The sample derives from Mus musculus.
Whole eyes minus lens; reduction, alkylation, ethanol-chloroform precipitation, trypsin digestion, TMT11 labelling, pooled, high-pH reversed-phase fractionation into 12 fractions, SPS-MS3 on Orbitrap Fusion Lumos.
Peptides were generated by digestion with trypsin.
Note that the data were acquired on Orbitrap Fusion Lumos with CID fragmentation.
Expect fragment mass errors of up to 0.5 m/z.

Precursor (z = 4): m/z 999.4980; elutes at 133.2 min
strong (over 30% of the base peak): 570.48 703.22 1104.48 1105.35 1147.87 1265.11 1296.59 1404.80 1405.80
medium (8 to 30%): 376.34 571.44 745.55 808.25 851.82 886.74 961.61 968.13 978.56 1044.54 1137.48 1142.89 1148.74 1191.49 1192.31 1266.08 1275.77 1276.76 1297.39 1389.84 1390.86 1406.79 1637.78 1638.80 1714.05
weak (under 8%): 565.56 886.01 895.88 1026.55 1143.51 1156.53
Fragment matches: y1 at 376.34 | y3 at 570.48 | y8(2+) at 565.56 | y18(2+) at 1104.48 | y19(2+) at 1147.87 | y22(2+) at 1296.59 | b5 at 745.55 | b7 at 961.61 | b10 at 1275.77 | b11 at 1404.80 | b11(2+) at 703.22 | b13(2+) at 808.25 | b14(2+) at 851.82 | b20(2+) at 1156.53 | y20(2+) or b21(2+) at 1191.49 | y3 M+1 at 571.44 | b10 M+1 at 1276.76 | b11 M+1 at 1405.80
Interpretation: (tmt)-EVSTVSESVQEPLSSPPQEAAPEEEQSQSEPPK(tmt)
Est. probability: 90%
Formula: C164[13C]8H274N40[15N]2O66; Bond coverage: 11 of 32; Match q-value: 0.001; Protein match: Myomesin-1 (Myom1, Q62234); Location: 875-907; Measured neutral mass: 3993.963 Da